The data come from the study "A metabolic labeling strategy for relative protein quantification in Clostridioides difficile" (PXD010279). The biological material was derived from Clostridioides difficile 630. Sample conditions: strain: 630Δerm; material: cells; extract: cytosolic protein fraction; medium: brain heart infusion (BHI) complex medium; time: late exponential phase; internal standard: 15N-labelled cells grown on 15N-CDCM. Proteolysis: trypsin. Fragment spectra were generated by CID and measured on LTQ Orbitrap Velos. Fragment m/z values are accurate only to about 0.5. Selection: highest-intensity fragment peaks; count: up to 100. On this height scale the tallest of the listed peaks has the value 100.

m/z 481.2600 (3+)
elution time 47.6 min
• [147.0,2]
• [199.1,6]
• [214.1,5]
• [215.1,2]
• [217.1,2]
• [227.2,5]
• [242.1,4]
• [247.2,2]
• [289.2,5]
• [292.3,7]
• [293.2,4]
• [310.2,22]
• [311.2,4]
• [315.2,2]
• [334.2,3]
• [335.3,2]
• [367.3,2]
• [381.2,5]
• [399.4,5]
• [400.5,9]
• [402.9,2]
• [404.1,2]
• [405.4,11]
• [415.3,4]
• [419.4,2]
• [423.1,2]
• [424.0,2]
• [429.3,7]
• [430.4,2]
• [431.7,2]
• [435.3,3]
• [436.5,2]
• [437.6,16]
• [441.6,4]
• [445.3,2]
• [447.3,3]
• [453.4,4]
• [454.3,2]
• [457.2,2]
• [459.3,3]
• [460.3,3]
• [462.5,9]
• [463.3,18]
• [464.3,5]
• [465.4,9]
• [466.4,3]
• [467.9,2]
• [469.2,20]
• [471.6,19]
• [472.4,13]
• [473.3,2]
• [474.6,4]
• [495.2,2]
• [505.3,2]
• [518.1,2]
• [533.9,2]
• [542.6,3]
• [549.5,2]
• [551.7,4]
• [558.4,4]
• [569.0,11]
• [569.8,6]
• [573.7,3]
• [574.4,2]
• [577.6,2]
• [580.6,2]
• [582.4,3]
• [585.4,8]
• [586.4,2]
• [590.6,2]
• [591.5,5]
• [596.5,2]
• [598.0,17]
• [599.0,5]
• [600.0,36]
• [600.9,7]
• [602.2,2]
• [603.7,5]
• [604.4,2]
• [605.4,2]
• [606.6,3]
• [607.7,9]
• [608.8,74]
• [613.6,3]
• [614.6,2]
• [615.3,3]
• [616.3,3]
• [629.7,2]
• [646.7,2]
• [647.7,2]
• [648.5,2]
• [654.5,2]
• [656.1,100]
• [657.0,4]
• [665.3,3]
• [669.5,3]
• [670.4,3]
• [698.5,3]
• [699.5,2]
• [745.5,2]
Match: MPEEKELPEVIK, fairly high
Chemical formula: C64H108N14O21S
Calculated mass: 1440.7534 Da
Error: +3.3 ppm
Matched intensity: 24%
Protein match: Pyridoxal phosphate-dependent transferase (CD630_25020, Q182I8)
Assignments: 656.1 (y11++) | 437.6 (y11+++) | 405.4 (y10+++ or y7-H2O++) | 607.7 (y10++) | 585.4 (y5) | 698.5 (y6) | 615.3 (b5) | 586.4 (y5 isotope) | 699.5 (y6 isotope)